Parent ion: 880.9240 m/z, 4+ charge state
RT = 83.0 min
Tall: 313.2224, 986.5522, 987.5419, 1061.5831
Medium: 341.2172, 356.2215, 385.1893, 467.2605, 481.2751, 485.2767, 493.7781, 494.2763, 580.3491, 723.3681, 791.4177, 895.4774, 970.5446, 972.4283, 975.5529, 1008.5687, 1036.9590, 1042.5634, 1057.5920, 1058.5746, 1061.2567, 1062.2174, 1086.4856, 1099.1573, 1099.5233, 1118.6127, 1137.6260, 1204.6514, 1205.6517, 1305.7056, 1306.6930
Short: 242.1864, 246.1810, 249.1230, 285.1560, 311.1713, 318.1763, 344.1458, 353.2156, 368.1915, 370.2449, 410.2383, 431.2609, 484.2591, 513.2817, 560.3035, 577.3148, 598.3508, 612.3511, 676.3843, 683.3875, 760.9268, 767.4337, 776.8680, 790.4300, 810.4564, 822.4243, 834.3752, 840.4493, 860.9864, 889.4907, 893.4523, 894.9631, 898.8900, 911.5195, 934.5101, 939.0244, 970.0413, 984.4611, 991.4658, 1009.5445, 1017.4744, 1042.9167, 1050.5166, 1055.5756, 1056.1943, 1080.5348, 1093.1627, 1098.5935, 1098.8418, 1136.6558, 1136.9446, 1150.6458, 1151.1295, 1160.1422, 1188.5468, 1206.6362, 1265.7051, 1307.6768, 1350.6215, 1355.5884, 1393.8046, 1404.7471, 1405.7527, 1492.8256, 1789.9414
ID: LLEVDLKNGYGFVEFEDSRDADDAVYELNGK (0.99)
Modified residues: none; Precursor mass error: -0.4 ppm; Bond coverage: 17 of 30; From protein: Serine/arginine-rich splicing factor 6 (SRSF6, Q13247); Position in protein: 28-58; Precursor neutral mass: 3519.667 Da; Order not fixed by the main ion series: V4-D5, N8-Y10, G11-F12, S18-A24, N29-K31
Labelled peaks: y3+ = 318.18, b3+ = 356.22, y4+ = 431.26, y5+ = 560.30, b6+ = 683.39, y6+ = 723.37, y14++ = 776.87, y7+ = 822.42, y15++ = 834.38, y16++ = 898.89, y17++ = 972.43, y26+++ = 984.46, y9-NH3+ = 991.47, y18++ = 1036.96, y19++ = 1086.49, y29+++ = 1098.84, y21++ = 1188.55, y24++ = 1355.59
Another precursor seems to contribute: IGGIGTVPVGRVETGVLKPGMVVTFAPVNVTTEVK (4+, m/z 881.25): y2+ = 246.18, b4+ = 341.22, y5+ = 577.31, b7+ = 598.35, y6+ = 676.38, y7+ = 790.43, y9+ = 986.55, y10+ = 1057.59, y11+ = 1204.65, y12+ = 1305.71

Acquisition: The sample derives from Homo sapiens. The sample: strain: HEK293; material: cell lysate; extract: GFP-Trap affinity pull-down. Peptides were generated by digestion with trypsin. Measured on Q Exactive HF-X (HCD).